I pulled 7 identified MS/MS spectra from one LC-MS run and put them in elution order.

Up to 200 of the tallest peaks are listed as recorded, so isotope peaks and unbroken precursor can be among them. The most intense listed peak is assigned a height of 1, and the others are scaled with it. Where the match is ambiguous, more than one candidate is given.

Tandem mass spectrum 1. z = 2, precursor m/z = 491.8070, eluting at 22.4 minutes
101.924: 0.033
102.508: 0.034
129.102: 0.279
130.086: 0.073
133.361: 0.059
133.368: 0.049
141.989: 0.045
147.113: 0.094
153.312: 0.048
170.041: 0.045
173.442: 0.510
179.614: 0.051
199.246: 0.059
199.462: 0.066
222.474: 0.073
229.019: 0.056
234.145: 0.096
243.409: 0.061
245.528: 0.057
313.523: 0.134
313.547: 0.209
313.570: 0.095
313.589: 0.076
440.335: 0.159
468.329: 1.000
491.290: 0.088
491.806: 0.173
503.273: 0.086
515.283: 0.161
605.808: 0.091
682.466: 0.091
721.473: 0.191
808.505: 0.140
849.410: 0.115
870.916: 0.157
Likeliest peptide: RVVIPPSSK
Conf.: 0.90
Mass error: +2.4 ppm
Source protein: Myocyte-specific enhancer factor 2A (MEF2A, Q02078)
Neutral mass: 981.599 Da
Residues the ladder does not order: R1-I4, P5-S7
Ion assignments: 129.10 -> y1-H2O+ | 130.09 -> y1-NH3+ | 147.11 -> y1+ | 234.15 -> y2+ | 440.34 -> a4+ | 468.33 -> b4+ | 491.81 -> precursor++ | 515.28 -> y5+ | 808.51 -> y8-H2O+

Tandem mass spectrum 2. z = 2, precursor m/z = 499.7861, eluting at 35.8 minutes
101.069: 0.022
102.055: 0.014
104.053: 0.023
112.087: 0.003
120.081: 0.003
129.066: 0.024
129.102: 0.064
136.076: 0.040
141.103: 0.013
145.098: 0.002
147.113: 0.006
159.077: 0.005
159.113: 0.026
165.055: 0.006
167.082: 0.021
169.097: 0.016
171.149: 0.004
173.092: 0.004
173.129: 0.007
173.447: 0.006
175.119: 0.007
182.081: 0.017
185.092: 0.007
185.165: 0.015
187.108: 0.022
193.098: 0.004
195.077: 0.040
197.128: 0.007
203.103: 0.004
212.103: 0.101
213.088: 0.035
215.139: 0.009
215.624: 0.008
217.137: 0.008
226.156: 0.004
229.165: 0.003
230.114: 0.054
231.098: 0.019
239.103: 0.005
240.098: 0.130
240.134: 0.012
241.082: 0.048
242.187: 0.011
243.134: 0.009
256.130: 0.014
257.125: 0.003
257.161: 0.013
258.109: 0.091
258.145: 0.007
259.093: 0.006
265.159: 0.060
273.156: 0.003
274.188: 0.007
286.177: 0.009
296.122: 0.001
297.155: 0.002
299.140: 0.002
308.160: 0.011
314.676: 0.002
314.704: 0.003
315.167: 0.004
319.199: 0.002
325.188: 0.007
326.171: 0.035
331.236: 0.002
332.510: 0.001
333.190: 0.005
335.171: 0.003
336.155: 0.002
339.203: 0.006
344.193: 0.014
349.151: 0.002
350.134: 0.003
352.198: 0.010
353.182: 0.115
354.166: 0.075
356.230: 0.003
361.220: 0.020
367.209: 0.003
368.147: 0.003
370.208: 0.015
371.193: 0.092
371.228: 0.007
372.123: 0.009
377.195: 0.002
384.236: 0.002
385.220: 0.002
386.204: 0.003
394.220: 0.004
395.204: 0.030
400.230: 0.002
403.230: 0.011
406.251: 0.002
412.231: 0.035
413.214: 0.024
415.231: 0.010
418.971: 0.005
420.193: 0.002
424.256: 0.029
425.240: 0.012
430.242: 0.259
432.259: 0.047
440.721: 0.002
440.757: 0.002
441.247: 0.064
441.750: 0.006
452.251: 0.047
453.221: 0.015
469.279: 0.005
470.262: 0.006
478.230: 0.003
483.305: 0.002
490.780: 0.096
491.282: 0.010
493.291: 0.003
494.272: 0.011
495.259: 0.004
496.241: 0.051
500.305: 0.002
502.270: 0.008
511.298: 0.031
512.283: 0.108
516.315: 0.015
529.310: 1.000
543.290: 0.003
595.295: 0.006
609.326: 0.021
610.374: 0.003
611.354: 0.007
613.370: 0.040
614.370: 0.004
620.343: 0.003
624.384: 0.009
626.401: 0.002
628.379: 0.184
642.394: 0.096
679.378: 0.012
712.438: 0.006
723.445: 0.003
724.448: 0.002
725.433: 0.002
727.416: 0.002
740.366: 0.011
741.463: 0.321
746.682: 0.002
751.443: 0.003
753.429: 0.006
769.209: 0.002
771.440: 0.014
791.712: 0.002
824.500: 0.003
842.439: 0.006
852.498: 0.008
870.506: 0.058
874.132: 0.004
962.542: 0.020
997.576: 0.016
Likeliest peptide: QELVPASRV
Conf.: 0.99
Mass error: +2.0 ppm
Source protein: Serine/threonine-protein kinase PINK1, mitochondrial (PINK1, Q9BXM7)
Neutral mass: 997.558 Da
Residues the ladder does not order: none
Ion assignments: 102.06 -> immonium E | 112.09 -> immonium R-NH3 | 141.10 -> internal-PA-CO | 159.08 -> internal-AS | 169.10 -> internal-PA | 197.13 -> internal-VP | 215.14 -> internal-EL-CO | 230.11 -> a2+ | 240.10 -> b2-H2O+ | 241.08 -> b2-NH3+ | 243.13 -> internal-EL | 256.13 -> internal-PAS | 257.16 -> y2-NH3+ | 258.11 -> b2+ | 265.16 -> y5++ | 274.19 -> y2+ | 344.19 -> y3-NH3+ | 353.18 -> b3-H2O+ | 354.17 -> b3-NH3+ | 361.22 -> y3+ | 371.19 -> b3+ | 412.23 -> internal-PASR | 415.23 -> y4-NH3+ | 432.26 -> y4+ | 441.25 -> b8++ | 441.75 -> b8++ iso1 | 452.25 -> b4-H2O+ | 470.26 -> b4+ | 490.78 -> precursor-H2O++ | 491.28 -> precursor-H2O++ iso1 | 511.30 -> y5-H2O+ | 512.28 -> y5-NH3+ | 529.31 -> y5+ | 610.37 -> y6-H2O+ | 611.35 -> y6-NH3+ | 620.34 -> b6-H2O+ | 628.38 -> y6+ | 723.45 -> y7-H2O+ | 724.45 -> y7-H2O+ iso1 | 741.46 -> y7+ | 852.50 -> y8-H2O+ | 870.51 -> y8+
Looks chimeric with: EEMLKEGY, 2+, precursor 499.73. Ions: 182.08 -> y1+ | 239.10 -> y2+ | 259.09 -> b2+ | 368.15 -> y3+ | 496.24 -> y4+ | 609.33 -> y5+ | 740.37 -> y6+

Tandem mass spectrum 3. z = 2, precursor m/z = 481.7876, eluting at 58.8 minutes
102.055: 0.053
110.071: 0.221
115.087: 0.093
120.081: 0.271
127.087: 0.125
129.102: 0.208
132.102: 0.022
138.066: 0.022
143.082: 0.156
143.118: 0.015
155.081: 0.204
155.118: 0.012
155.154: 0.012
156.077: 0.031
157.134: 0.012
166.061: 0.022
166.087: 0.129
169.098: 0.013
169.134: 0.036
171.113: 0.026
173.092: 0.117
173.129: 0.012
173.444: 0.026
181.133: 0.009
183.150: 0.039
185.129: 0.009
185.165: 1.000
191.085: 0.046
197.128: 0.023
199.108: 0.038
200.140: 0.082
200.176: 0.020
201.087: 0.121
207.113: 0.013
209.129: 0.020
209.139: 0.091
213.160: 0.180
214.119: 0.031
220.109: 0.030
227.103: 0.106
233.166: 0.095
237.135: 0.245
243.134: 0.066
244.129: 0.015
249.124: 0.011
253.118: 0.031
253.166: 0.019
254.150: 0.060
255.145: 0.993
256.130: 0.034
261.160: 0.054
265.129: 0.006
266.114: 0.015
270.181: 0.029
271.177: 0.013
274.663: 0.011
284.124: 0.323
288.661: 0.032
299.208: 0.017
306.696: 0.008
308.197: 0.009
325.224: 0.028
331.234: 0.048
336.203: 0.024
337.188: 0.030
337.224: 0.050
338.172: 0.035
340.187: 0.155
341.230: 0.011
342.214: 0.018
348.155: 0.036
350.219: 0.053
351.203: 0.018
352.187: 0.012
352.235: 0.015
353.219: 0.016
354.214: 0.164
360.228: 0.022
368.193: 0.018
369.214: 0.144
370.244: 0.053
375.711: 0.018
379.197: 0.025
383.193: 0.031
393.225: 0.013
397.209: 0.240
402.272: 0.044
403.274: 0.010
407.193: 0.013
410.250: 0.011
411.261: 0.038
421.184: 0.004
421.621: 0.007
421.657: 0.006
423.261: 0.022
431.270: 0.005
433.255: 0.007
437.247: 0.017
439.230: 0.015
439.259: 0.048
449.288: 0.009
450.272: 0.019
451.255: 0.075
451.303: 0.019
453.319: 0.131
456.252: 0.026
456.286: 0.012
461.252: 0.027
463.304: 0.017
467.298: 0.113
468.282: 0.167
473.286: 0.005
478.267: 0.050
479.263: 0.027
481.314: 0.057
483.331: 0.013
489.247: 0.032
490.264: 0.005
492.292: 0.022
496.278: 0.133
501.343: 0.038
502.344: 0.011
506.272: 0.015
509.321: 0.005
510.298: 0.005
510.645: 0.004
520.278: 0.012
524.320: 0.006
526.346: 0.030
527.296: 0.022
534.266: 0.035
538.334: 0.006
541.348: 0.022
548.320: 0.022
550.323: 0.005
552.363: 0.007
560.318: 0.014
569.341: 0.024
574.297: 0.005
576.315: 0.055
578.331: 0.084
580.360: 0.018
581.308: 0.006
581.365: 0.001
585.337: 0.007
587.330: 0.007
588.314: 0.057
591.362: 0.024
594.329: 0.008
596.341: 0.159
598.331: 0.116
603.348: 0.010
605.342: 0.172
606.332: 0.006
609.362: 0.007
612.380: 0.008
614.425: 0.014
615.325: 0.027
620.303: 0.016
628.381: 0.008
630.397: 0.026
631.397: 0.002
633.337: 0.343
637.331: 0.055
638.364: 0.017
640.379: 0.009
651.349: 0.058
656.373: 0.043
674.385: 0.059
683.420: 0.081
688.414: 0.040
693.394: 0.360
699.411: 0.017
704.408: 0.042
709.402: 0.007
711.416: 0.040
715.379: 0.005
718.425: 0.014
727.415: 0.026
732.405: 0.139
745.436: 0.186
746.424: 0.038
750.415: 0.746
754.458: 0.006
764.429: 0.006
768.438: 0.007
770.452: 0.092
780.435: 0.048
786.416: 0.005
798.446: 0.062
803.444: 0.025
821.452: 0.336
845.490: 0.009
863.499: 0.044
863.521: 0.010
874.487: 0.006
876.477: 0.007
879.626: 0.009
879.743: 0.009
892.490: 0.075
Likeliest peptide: VIGPELVHV
Conf.: 0.99
Mass error: +1.0 ppm
Source protein: Disks large homolog 1 (DLG1, Q12959)
Neutral mass: 961.561 Da
Residues the ladder does not order: none
Ion assignments: 102.06 -> immonium E | 110.07 -> immonium H | 185.17 -> a2+ | 213.16 -> b2+ | 237.14 -> y2-H2O+ | 255.15 -> y2+ | 266.11 -> internal-GPE-H2O | 270.18 -> b3+ | 284.12 -> internal-GPE | 336.20 -> y3-H2O+ | 340.19 -> internal-PEL | 350.22 -> internal-LVH | 354.21 -> y3+ | 375.71 -> y7++ | 397.21 -> internal-IGPE | 439.26 -> internal-PELV | 449.29 -> y4-H2O+ | 467.30 -> y4+ | 468.28 -> a5+ | 478.27 -> b5-H2O+ | 479.26 -> internal-ELVH | 496.28 -> b5+ | 576.32 -> internal-PELVH | 578.33 -> y5-H2O+ | 581.37 -> a6+ | 596.34 -> y5+ | 609.36 -> b6+ | 693.39 -> y6+ | 732.41 -> y7-H2O+ | 750.42 -> y7+ | 845.49 -> b8+ | 863.50 -> y8+
Looks chimeric with: AAALRDLSF, 2+, precursor 482.27. Ions: 143.08 -> b2+ | 166.09 -> y1+ | 214.12 -> b3+ | 253.12 -> y2+ | 598.33 -> b6+ | 637.33 -> y5+ | 711.42 -> b7+ | 798.45 -> b8+ | 821.45 -> y7+ | 892.49 -> y8+

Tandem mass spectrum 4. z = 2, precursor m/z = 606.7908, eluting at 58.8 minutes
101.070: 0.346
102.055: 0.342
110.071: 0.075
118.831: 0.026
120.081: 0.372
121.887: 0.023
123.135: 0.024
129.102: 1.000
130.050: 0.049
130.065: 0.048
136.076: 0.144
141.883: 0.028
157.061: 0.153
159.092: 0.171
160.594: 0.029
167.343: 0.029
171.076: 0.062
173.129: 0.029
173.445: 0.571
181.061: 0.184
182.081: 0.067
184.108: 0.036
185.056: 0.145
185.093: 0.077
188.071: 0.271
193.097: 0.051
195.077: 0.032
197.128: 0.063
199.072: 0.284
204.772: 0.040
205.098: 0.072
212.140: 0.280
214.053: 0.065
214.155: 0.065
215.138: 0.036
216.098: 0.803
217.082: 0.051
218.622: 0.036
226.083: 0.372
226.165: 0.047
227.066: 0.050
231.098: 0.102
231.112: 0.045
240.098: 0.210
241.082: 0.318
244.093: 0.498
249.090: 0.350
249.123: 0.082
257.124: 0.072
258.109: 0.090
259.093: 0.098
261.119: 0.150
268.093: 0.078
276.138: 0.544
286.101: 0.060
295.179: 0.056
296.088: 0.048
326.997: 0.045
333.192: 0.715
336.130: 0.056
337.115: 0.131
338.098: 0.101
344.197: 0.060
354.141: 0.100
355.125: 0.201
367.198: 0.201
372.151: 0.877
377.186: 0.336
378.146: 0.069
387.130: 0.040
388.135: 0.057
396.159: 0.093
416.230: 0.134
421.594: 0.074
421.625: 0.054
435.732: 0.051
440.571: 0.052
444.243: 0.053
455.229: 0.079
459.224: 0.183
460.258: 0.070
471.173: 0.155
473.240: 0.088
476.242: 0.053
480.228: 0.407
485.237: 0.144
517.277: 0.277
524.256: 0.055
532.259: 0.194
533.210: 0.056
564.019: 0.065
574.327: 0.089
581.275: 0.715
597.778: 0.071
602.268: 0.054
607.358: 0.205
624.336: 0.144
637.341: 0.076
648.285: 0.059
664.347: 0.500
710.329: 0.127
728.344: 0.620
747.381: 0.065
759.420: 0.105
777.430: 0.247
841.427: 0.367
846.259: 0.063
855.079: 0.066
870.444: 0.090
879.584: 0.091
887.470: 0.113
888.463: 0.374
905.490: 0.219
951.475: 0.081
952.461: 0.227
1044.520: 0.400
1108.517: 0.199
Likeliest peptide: NEQLFTM(+15.99)KW
Conf.: 0.99
Mass error: +2.1 ppm
Source protein: Protein kinase C iota type (PRKCI, P41743)
Neutral mass: 1211.567 Da
Residues the ladder does not order: N1-E2
Ion assignments: 101.07 -> immonium Q | 102.06 -> immonium E | 120.08 -> immonium F | 159.09 -> immonium W | 205.10 -> y1+ | 216.10 -> a2+ | 226.08 -> b2-H2O+ | 227.07 -> b2-NH3+ | 244.09 -> b2+ | 333.19 -> y2+ | 354.14 -> b3-H2O+ | 355.13 -> b3-NH3+ | 372.15 -> b3+ | 377.19 -> internal-TM(+15.99)K | 378.15 -> internal-FTM(+15.99)-H2O | 396.16 -> internal-FTM(+15.99) | 416.23 -> y3-CH4SO+ | 476.24 -> y7-H2O++ | 480.23 -> y3+ | 485.24 -> b4+ | 517.28 -> y4-CH4SO+ | 524.26 -> internal-FTM(+15.99)K | 581.28 -> y4+ | 597.78 -> precursor-H2O++ | 664.35 -> y5-CH4SO+ | 710.33 -> y5-H2O+ | 728.34 -> y5+ | 777.43 -> y6-CH4SO+ | 841.43 -> y6+ | 905.49 -> y7-CH4SO+ | 951.48 -> y7-H2O+ | 952.46 -> y7-NH3+

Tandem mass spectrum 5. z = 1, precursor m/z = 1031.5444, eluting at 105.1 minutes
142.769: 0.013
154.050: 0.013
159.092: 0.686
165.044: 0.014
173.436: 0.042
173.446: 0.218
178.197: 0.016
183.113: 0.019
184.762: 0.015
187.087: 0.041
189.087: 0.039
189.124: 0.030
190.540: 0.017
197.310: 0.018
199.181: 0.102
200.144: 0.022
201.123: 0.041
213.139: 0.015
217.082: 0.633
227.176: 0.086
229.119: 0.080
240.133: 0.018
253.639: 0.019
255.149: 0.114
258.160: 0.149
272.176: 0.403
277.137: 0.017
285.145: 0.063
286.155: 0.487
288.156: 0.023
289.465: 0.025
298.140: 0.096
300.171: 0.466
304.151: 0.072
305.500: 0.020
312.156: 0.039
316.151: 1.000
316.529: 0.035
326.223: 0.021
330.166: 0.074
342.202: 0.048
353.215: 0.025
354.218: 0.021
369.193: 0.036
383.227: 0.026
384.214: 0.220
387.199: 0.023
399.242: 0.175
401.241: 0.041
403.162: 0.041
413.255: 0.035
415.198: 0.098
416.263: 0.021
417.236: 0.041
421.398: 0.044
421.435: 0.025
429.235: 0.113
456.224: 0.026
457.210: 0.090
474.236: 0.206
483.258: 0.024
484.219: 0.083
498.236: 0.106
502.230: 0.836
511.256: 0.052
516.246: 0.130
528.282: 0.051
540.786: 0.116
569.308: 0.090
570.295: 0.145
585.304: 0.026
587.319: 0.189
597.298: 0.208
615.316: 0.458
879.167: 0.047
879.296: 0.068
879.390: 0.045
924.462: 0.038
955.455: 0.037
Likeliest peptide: SEVWLIDGL
Conf.: 0.99
Mass error: +3.5 ppm
Source protein: Prolyl endopeptidase-like (PREPL, Q4J6C6)
Neutral mass: 1030.537 Da
Residues the ladder does not order: S1-E2, G8-L9
Ion assignments: 159.09 -> immonium W | 189.09 -> a2+ | 189.12 -> y2+ | 199.18 -> internal-LI-CO | 201.12 -> internal-EV-CO | 217.08 -> b2+ | 227.18 -> internal-LI | 229.12 -> internal-EV | 258.16 -> internal-VW-CO | 272.18 -> internal-WL-CO | 286.16 -> internal-VW | 288.16 -> a3+ | 300.17 -> internal-WL | 304.15 -> y3+ | 316.15 -> b3+ | 342.20 -> internal-LID | 399.24 -> internal-VWL | 413.26 -> internal-WLI | 415.20 -> internal-EVW | 417.24 -> y4+ | 474.24 -> a4+ | 484.22 -> b4-H2O+ | 502.23 -> b4+ | 528.28 -> internal-EVWL | 587.32 -> a5+ | 597.30 -> b5-H2O+ | 615.32 -> b5+

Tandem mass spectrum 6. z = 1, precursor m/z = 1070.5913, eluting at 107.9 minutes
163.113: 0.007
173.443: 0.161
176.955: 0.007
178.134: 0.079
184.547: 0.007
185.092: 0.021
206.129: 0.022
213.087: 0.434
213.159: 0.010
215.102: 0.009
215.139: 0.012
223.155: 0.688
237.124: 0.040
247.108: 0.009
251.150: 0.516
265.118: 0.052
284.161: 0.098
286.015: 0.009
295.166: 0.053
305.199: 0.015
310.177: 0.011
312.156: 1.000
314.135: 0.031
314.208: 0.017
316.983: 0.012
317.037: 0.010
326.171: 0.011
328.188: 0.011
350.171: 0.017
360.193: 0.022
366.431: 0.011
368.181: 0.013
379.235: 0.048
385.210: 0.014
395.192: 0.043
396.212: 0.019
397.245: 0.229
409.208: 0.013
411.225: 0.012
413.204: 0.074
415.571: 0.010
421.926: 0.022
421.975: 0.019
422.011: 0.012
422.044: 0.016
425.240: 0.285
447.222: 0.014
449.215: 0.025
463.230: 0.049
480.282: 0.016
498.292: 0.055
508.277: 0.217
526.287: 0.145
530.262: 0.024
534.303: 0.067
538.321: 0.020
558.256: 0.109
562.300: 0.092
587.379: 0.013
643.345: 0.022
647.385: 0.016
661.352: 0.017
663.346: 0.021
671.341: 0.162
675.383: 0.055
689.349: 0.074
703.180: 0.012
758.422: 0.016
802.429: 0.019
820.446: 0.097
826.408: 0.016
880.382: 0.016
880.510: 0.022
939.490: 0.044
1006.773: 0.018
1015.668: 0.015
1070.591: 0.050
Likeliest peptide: HIPDVITYL
Conf.: 0.99
Mass error: +3.0 ppm
Source protein: Squalene synthase (FDFT1, P37268)
Neutral mass: 1069.584 Da
Residues the ladder does not order: H1-I2, P3-D4
Ion assignments: 223.16 -> a2+ | 251.15 -> b2+ | 295.17 -> y2+ | 312.16 -> internal-PDV | 314.21 -> internal-VIT | 326.17 -> internal-IPD | 328.19 -> internal-DVI | 396.21 -> y3+ | 425.24 -> internal-IPDV | 463.23 -> b4+ | 526.29 -> internal-PDVIT | 534.30 -> a5+ | 562.30 -> b5+ | 647.39 -> a6+ | 675.38 -> b6+ | 689.35 -> internal-PDVITY | 758.42 -> b7-H2O+ | 802.43 -> y7-H2O+ | 820.45 -> y7+ | 939.49 -> b8+ | 1070.59 -> precursor+

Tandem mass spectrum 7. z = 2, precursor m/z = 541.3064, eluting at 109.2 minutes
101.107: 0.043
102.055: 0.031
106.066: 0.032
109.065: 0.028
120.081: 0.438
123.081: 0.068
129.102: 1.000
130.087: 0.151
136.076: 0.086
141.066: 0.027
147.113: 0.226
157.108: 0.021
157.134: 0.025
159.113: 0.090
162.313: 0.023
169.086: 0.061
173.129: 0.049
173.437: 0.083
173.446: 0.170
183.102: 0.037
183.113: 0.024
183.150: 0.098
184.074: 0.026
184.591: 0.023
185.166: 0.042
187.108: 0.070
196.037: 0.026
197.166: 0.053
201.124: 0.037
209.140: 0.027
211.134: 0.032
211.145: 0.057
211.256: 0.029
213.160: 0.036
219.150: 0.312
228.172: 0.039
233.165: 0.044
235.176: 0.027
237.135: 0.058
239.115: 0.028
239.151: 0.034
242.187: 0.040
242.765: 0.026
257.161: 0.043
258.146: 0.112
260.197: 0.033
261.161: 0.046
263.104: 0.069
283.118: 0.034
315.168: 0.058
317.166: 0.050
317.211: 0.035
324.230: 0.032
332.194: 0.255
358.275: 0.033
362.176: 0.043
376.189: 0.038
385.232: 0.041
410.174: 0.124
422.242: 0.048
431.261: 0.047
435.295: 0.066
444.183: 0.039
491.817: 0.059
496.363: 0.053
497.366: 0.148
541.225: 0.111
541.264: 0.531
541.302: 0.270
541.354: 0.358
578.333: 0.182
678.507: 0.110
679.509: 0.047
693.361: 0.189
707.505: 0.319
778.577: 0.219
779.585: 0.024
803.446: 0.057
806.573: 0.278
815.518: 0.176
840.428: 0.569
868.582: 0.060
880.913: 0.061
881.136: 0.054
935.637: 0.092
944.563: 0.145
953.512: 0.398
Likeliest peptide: KLFDFVNAK
Conf.: 0.99
Mass error: +1.4 ppm
Source protein: FACT complex subunit SSRP1 (SSRP1, Q08945)
Neutral mass: 1080.598 Da
Residues the ladder does not order: N7-A8
Ion assignments: 101.11 -> a1+ | 120.08 -> immonium F | 129.10 -> y1-H2O+ | 130.09 -> y1-NH3+ | 147.11 -> y1+ | 201.12 -> y2-NH3+ | 242.19 -> b2+ | 315.17 -> y3-NH3+ | 332.19 -> y3+ | 376.19 -> internal-LFD | 410.17 -> internal-FDF | 431.26 -> y4+ | 578.33 -> y5+ | 693.36 -> y6+ | 840.43 -> y7+ | 953.51 -> y8+

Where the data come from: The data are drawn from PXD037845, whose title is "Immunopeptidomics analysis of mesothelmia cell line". Species sampled: Homo sapiens. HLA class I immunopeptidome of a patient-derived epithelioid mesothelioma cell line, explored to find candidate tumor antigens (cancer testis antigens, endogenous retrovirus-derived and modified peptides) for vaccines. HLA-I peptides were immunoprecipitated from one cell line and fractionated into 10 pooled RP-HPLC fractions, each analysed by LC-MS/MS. The samples were not digested with a protease. MS/MS acquired on Orbitrap Fusion.